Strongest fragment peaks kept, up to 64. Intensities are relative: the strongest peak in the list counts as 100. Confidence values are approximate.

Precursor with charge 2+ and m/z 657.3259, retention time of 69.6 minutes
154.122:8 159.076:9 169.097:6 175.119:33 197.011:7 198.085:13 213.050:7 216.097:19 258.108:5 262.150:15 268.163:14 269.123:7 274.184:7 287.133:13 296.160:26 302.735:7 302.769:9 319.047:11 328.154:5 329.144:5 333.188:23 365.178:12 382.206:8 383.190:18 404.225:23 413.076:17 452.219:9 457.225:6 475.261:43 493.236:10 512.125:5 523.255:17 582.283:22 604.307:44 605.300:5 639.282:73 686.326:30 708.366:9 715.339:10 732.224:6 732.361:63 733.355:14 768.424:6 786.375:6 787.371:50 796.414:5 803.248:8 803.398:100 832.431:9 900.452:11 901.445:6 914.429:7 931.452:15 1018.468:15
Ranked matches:
1. [-17.0265]-QLASQAQEAAASR, 0.99
Formula: C53H88N18O21 | Calculated monoisotopic mass: 1312.6371 Da | Precursor error: +0.1 ppm | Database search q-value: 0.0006 | Observed mass: 1312.637 Da | Order not shown by the fragments: Q1-A3
Marked peaks: y1 = 175.119; y2 = 262.150; y3 = 333.188; y4 = 404.225; y5 = 475.261; y6 = 604.307; y7 = 732.361; y8 = 803.398; y9 = 931.452; b3 = 296.160; b4 = 383.190; b6 = 582.283; y7-NH3 = 715.339; y8-NH3 = 786.375; y9-NH3 = 914.429; y9-H2O^2 = 457.225; b4-H2O = 365.178; b5-H2O = 493.236; a3 = 268.163; internal-AS = 159.076; internal-SQ-H2O = 198.085; internal-SQ = 216.097; internal-QE = 258.108; internal-ASQ-H2O = 269.123; internal-ASQ = 287.133; internal-AQE = 329.144

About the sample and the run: The specimen is from Chlamydomonas reinhardtii. The sample: material: cells; extract: N-terminal peptides enriched by strong cation exchange; mix: wild type (light label) and metacaspase mutant (heavy label). Enzymatic digestion was performed using trypsin. Precursors were fragmented using HCD; instrument: Q Exactive HF.